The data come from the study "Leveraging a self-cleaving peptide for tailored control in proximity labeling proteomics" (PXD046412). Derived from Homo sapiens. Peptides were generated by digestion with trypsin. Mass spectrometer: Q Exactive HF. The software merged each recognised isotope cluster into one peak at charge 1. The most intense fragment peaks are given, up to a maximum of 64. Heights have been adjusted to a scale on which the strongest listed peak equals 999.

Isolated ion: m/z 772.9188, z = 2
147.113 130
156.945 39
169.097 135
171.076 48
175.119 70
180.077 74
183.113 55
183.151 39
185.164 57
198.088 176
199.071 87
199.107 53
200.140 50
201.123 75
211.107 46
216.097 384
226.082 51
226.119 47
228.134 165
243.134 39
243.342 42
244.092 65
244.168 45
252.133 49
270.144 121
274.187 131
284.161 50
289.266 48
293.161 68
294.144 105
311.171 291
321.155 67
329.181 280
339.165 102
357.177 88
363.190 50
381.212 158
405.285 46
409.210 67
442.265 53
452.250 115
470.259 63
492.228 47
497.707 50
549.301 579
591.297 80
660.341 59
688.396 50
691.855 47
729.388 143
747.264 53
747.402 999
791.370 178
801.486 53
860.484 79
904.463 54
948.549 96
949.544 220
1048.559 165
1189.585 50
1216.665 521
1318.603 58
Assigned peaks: y1 147.113, y3 381.212, y4 452.250, y5 549.301, y7 747.402, y8 860.484, y10 1048.559, y12 1216.665, b2 216.097, b3 329.181, y7-H2O 729.388, b2-H2O 198.088, b2-NH3 199.071, b3-H2O 311.171, b4-NH3 409.210, PA internal 169.097, SL-H2O internal 183.113, PT internal 199.107, SL internal 201.123, PAT-H2O internal 252.133, PAT internal 270.144, PATS internal 357.177, PATSI internal 470.259
Peptide call: QSLPATSIPTPASFK - 0.99
Modifications: none | Theoretical neutral mass: 1543.8246 Da | Precursor mass error: -1.0 ppm | Matched intensity: 64% | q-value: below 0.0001 | Protein match: E3 SUMO-protein ligase RanBP2 (RANBP2, P49792) | Precursor neutral mass: 1543.823 Da | Residues whose order the peaks leave open: Q1-S2, P4-A5, T6-S7, P9-T10, S13-F14